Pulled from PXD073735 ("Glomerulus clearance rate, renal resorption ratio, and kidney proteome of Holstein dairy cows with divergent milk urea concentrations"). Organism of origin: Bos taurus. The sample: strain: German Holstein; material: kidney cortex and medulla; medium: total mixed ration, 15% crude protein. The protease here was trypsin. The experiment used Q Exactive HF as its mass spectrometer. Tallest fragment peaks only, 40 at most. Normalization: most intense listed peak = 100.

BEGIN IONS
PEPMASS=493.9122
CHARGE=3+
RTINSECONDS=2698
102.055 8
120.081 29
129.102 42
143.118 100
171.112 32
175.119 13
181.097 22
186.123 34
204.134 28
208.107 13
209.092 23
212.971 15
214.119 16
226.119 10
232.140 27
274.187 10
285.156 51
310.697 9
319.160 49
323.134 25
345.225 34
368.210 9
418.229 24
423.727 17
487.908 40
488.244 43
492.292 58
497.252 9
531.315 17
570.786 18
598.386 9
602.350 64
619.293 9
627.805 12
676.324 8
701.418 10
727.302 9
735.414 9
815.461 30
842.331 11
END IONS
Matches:
#1 QPNFEEDKFLGR (0.99)
Formula: C66H98N18O21
Theoretical neutral mass: 1478.7154 Da
Precursor error: -0.4 ppm
Explained intensity: 57%
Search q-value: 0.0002
From protein: Prostaglandin-H2 D-isomerase (PTGDS, O02853)
Location: 31-42
Taxon: Bos taurus
Neutral mass: 1478.715 Da
Residues whose order the peaks leave open: Q1-P2
Annotated peaks:
143.118 internal-LG-CO
492.292 y_4
488.244 precursor-H2O+++ iso1
487.908 precursor-H2O+++
345.225 y_3
171.112 internal-LG
120.081 Imm-F
232.140 y_2
323.134 b_3-NH3
209.092 b_2-NH3
570.786 y_9++
423.727 y_7-H2O++
208.107 b_2-H2O
175.119 y_1
627.805 y_10++
842.331 b_7-H2O
226.119 b_2
735.414 y_6
368.210 y_6++
727.302 b_6-H2O
497.252 y_8++
619.293 y_10-NH3++
310.697 y_5++
102.055 Imm-E